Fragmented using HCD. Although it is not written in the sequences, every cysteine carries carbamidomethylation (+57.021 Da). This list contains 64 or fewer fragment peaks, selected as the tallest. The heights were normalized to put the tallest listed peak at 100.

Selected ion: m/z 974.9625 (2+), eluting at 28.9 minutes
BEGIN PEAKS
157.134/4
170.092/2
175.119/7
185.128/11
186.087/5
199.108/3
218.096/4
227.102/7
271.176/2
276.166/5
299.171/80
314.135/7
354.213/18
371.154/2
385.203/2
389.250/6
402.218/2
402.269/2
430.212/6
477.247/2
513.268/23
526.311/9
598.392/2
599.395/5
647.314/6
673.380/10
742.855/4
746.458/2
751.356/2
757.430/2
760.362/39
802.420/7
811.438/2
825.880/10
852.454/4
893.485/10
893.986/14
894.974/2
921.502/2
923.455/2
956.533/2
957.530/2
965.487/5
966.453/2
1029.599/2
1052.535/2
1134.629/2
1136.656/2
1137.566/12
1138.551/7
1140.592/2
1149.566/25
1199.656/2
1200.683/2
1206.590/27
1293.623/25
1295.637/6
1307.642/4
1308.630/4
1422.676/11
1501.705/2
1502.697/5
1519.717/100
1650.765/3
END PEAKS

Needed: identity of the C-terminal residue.
R, arginine.

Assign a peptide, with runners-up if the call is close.
IANMPESGPSYEFHLTR (firm, 99%)

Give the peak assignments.
mz,ion
157.134,a2
175.119,y1
185.128,b2
186.087,internal AN
199.108,internal PE-28
227.102,internal PE
271.176,a3
276.166,y2
299.171,b3
314.135,internal PES
371.154,internal PESG
389.250,y3
402.218,a4
430.212,b4
526.311,y4
647.314,y11^2
673.380,y5
751.356,y13-18^2
760.362,y13^2
802.420,y6
825.880,y14^2
965.487,y7
966.453,prec-17^2
1149.566,y9
1206.590,y10
1293.623,y11
1422.676,y12
1501.705,y13-18
1502.697,y13-17
1519.717,y13
1650.765,y14